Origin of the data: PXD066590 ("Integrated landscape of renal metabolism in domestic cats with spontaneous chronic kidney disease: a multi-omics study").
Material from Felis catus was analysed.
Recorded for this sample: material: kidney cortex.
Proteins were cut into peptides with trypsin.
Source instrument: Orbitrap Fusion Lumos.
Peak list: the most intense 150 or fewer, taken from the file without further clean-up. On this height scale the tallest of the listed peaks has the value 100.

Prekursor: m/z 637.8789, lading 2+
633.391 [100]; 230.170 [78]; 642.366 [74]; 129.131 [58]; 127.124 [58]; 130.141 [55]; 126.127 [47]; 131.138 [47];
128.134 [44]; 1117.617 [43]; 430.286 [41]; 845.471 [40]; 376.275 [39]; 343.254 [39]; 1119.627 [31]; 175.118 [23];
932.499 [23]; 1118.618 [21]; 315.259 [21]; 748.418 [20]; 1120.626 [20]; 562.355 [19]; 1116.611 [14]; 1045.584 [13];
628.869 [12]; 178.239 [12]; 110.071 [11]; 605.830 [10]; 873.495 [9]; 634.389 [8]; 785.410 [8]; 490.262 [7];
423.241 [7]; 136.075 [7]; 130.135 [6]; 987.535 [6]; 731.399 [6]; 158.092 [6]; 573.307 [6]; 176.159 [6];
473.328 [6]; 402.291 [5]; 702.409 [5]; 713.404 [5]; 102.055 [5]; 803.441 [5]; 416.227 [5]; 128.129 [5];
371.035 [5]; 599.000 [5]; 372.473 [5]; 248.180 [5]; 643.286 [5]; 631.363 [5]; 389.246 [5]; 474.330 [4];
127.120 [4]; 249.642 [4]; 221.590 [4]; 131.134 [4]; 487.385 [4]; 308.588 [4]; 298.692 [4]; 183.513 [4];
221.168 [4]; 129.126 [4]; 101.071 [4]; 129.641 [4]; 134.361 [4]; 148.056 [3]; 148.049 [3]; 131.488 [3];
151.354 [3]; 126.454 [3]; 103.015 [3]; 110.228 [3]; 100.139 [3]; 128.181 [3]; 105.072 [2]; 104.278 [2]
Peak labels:
y_1 +K(+229.16) 376.275
y_2 +W 562.355
y_3 +A 633.391
y_4 +N(+0.98) 748.418
y_5 +P 845.471
y_5++ 423.241
y_6 +S 932.499
b_1 +(+229.16)-L 343.254
b_2 +S 430.286
b_4 +PN(+0.98) 642.366
b_5 +A 713.404
a_1 315.259
a_2 402.291
p-H2O++ 628.869
tag ion 230.170
reporter 126.127
reporter 127.120
reporter 127.124
reporter 128.129
reporter 128.134
reporter 129.126
reporter 129.131
reporter 130.135
reporter 130.141
reporter 131.134
reporter 131.138
y_3 13C 634.389
Best candidate: (+229.16)-LSPN(+0.98)AWK(+229.16)
Probability correct: 0.99
Alternatives: nothing close
Mass error: -0.3 ppm; Share of listed intensity explained: 69%; Species: Felis catus; Neutral mass: 1273.743 Da; Order not shown by the fragments: none